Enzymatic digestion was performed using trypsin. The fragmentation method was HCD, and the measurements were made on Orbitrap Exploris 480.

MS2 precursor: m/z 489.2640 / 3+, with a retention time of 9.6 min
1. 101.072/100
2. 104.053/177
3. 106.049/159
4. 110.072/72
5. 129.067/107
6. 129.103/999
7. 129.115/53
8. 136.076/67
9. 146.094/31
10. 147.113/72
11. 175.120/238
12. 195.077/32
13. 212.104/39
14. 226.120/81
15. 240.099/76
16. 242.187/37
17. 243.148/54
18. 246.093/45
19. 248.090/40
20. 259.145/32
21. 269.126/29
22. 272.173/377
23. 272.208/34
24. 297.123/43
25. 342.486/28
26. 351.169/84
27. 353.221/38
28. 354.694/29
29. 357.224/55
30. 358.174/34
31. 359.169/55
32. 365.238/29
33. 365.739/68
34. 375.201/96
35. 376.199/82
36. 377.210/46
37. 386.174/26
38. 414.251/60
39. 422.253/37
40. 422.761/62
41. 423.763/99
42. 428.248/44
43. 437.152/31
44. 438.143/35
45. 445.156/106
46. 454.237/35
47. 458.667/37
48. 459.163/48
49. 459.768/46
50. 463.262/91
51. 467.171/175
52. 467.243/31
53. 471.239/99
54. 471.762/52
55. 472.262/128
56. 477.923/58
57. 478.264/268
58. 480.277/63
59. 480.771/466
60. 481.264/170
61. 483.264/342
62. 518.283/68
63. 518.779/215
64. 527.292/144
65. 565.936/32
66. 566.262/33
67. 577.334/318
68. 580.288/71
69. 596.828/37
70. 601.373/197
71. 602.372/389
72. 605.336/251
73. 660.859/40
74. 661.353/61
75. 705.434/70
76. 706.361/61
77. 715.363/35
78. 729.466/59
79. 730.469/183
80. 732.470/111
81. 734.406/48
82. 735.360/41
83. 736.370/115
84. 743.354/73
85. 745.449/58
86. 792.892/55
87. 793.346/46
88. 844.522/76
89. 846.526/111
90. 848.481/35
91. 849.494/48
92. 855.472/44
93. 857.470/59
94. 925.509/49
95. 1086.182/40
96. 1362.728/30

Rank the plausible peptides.
QQGVQGYKVTTTR (confidence 99%)

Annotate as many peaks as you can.
101.072,a1+
129.115,immonium R
136.076,immonium Y
175.120,y1+
240.099,b2-NH3+
259.145,y2-NH3+
297.123,b3-NH3+
353.221,y6++
463.262,y8++
478.264,y4+
483.264,precursor-H2O+++
518.283,y9-H2O++
518.779,y9-NH3++
527.292,y9++
577.334,y5+
580.288,b6-H2O+
596.828,y11-NH3++
605.336,y11++
660.859,y12-NH3++
705.434,y6+
743.354,b7-H2O+
925.509,y8+

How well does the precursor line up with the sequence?
The computed m/z is 489.2634; the error is therefore +1.1 ppm.